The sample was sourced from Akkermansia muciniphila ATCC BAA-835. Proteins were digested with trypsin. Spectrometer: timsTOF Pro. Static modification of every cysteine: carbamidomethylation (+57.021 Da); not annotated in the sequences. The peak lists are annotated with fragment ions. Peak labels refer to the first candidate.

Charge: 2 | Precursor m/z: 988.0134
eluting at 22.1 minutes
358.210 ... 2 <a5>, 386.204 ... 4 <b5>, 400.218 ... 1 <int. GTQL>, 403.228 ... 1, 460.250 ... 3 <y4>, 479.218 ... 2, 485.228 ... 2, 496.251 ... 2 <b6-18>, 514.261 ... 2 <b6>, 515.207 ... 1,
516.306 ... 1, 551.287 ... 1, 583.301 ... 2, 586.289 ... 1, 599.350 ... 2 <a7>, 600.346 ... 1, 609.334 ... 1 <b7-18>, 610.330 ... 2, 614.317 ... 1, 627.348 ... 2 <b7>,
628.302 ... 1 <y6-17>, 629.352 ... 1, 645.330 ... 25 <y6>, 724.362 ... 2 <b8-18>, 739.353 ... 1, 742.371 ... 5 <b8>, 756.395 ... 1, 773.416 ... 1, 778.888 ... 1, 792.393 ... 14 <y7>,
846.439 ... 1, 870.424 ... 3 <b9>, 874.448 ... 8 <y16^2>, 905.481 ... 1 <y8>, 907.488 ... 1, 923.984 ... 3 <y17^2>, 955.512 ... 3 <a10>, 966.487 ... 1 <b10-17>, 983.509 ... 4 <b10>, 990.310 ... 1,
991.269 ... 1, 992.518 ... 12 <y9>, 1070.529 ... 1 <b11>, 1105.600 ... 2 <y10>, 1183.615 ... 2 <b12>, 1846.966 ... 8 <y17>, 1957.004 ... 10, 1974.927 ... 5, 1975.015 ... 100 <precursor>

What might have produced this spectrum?
* GAVGTQLDQLSLFGQDAVR [firm]